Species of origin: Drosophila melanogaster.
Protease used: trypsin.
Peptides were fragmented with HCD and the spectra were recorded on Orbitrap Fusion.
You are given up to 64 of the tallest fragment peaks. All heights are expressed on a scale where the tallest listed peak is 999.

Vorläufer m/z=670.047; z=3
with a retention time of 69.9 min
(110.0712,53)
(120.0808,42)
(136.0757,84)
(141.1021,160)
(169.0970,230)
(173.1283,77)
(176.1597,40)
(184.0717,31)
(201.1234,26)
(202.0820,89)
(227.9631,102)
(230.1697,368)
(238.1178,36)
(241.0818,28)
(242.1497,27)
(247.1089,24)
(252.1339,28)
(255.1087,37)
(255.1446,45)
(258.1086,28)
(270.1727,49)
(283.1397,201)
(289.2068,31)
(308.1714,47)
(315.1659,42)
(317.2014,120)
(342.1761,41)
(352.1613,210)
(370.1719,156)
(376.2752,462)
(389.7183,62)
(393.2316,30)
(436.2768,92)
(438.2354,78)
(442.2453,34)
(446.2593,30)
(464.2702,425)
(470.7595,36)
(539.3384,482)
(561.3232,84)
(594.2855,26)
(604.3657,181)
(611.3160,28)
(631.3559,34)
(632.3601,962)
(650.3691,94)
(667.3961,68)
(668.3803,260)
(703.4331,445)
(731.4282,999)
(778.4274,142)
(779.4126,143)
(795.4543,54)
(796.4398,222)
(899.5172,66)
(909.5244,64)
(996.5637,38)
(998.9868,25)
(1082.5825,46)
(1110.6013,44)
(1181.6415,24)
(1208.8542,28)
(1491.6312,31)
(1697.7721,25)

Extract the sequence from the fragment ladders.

The precursor m/z of 670.047 at charge 3+ translates to a neutral mass of 2007.119 Da.

Series: y; read from: C-terminus; start: water plus a proton (19.018):
y1 376.2752: +357.2574 = K(+229.16)
y2 539.3384: +163.0632 = Y
y3 667.3961: +128.0577 = Q
y4 795.4543: +128.0582 = Q
Beyond the last y ion, up to the whole peptide (MH+): 1212.67 = a gap, not read here

Reading from the N-terminal end, the b series starts at a proton (1.007):
b1 317.2014: +316.1941 = S with the terminal +229.16
b2 464.2702: +147.0688 = F
b3 561.3232: +97.0530 = P
b4 632.3601: +71.0369 = A
b5 731.4282: +99.0681 = V
b7 899.5172: +168.0890 = a gap, perhaps A + P

The complement of y 795.4543 lies 314.16 from b 899.5172: a gap, not read here

Sequence with mass gaps: [TMT6plex]-SFPAV[gap 168.0890][gap 314.16]QQYK[TMT6plex].

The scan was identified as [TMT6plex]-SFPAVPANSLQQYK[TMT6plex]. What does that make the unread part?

- PA: calculated 168.090, observed 168.0890
- NSL: calculated 314.159, observed 314.16
The whole peptide comes to 2007.120 Da, against 2007.119 measured.

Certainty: 0.99
Peaks accounted for: [(120.0808, "imm(F)"), (136.0757, "imm(Y)"), (141.1021, "PA-CO internal"), (169.0970, "PA internal"), (173.1283, "SL-CO internal"), (184.0717, "NS-H2O internal"), (201.1234, "SL internal"), (202.0820, "NS internal"), (230.1697, "intact tag"), (242.1497, "LQ internal"), (270.1727, "y2++"), (283.1397, "PAN internal"), (289.2068, "a1"), (315.1659, "NSL internal"), (317.2014, "b1"), (370.1719, "PANS internal"), (376.2752, "y1"), (389.7183, "y4-NH3++"), (436.2768, "a2"), (446.2593, "b2-H2O"), (464.2702, "b2"), (539.3384, "y2"), (561.3232, "b3"), (604.3657, "a4"), (611.3160, "PANSLQ internal"), (632.3601, "b4"), (650.3691, "y3-NH3"), (667.3961, "y3"), (703.4331, "a5"), (731.4282, "b5"), (778.4274, "y4-NH3"), (795.4543, "y4"), (899.5172, "b7"), (1082.5825, "b9-H2O")]